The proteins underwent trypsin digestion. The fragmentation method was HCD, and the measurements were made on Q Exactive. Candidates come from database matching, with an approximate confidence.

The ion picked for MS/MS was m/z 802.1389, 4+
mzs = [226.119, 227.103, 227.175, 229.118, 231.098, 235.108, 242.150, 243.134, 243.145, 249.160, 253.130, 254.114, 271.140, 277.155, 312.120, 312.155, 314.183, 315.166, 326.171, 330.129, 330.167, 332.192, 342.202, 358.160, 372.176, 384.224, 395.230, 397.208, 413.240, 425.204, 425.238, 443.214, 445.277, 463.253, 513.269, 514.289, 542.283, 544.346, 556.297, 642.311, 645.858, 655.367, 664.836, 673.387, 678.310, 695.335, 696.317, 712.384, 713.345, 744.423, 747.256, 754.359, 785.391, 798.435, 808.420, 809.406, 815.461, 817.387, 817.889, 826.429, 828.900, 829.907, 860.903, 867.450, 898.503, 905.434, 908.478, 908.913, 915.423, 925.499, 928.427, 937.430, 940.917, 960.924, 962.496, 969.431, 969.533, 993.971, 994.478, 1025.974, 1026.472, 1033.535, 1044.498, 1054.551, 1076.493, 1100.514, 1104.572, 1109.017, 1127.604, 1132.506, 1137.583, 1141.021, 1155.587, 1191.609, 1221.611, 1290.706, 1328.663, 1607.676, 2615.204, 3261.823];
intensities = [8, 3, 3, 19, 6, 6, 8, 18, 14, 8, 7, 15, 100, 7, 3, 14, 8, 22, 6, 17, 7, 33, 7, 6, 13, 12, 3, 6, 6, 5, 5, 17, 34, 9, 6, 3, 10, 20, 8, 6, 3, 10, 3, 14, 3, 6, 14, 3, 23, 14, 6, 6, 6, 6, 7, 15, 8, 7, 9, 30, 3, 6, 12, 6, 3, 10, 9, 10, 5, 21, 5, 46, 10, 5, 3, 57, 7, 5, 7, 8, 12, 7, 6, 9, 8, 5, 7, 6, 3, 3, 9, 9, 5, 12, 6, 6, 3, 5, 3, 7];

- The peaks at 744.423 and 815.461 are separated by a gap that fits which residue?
  Taking the difference yields 71.038, in agreement with alanine (A), residue mass 71.037.

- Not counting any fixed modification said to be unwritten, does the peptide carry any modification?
  Yes. Modification list: carbamidomethylation on C14, oxidation on M17 and oxidation on M23.

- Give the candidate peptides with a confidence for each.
  NGVIEEALVETIGC[Carbamidomethyl]SGM[Oxidation]THSAAM[Oxidation]AAEVLQGK (0.99)

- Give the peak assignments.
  {"229.118": "int(VE)", "231.098": "int(ET)", "242.150": "int(LQ)", "243.134": "int(IE)", "243.145": "a3+", "253.130": "b3-H2O+", "254.114": "b3-NH3+", "271.140": "b3+", "312.120": "int(EEA-H2O)", "312.155": "int(VET-H2O)", "314.183": "y3-H2O+", "315.166": "y3-NH3+", "330.129": "int(EEA)", "330.167": "int(VET)", "332.192": "y3+", "342.202": "int(VIE)", "372.176": "int(IEE)", "384.224": "b4+", "413.240": "int(EALV)", "443.214": "int(IEEA)", "445.277": "y4+", "513.269": "b5+", "544.346": "y5+", "642.311": "b6+", "664.836": "y13++", "673.387": "y6+", "695.335": "b7-H2O+", "696.317": "b7-NH3+", "713.345": "b7+", "744.423": "y7+", "785.391": "y16-CH4SO++", "798.435": "y8-NH3+", "808.420": "b8-H2O+", "809.406": "b8-NH3+", "815.461": "y8+", "817.387": "y16++", "817.889": "y16++ M+1", "826.429": "b8+", "828.900": "y17-CH4SO++", "860.903": "y17++", "898.503": "y9-CH4SO+", "908.478": "b9-NH3+", "925.499": "b9+", "937.430": "y19-CH4SO++", "940.917": "y18++", "960.924": "y19-NH3++", "962.496": "y9+", "969.431": "y19++", "969.533": "y10-CH4SO+", "993.971": "y20-CH4SO++", "994.478": "y20-CH4SO++ M+1", "1025.974": "y20++", "1026.472": "y20++ M+1", "1033.535": "y10+", "1044.498": "y21-CH4SO++", "1054.551": "b10+", "1076.493": "y21++", "1104.572": "y11+", "1109.017": "y22-CH4SO++", "1127.604": "y12-CH4SO+", "1132.506": "y22-NH3++", "1137.583": "b11-H2O+", "1141.021": "y22++", "1155.587": "b11+", "1191.609": "y12+", "1328.663": "y13+"}

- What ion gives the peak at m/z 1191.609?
  Assignment for m/z 1191.609: y12+, i.e. the last 12 residues (SAAMAAEVLQGK), charge 1+.

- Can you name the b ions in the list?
  b3, b4, b5, b6, b7, b8, b9, b10 and b11.

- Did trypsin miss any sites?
  Count: 0.

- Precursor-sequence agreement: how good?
  m/z calculated: 802.1348. Resulting error: +5.1 ppm.